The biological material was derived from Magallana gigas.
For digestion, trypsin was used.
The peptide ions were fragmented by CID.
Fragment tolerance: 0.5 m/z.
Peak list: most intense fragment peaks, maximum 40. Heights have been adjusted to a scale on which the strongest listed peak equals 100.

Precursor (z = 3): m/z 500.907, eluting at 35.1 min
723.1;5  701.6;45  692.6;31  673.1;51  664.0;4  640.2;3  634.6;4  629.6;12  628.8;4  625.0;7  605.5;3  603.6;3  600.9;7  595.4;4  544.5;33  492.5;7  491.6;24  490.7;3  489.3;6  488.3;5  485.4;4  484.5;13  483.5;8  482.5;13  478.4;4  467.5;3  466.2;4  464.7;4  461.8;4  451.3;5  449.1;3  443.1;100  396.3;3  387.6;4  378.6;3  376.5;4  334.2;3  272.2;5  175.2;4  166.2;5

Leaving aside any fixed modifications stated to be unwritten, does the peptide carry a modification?
Negative.

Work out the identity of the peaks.
| m/z | ion |
|---|---|
| 175.2 | y1 +R |
| 451.3 | y6^2+ |
| 544.5 | y8^2+ +GE |
| 600.9 | y9^2+ +L |
| 629.6 | y10^2+ +G |
| 673.1 | y11^2+ +S |
| 701.6 | y12^2+ +G |
| 396.3 | b5-H2O |

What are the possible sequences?
  VGSGLGEYEYDRR, probability 0.99

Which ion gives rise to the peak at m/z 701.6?
The ion at m/z 701.6 is y12^2+, corresponding to the last 12 residues (GSGLGEYEYDRR), charge 2+.

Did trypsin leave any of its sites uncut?
After R12; 1 in total.

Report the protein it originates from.
Ferritin (ferritin, Q2PDG9), residues 156 to 168 (not unique: other genes encoding it, 6).

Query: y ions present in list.
y1, y6, y8, y9, y10, y11 and y12.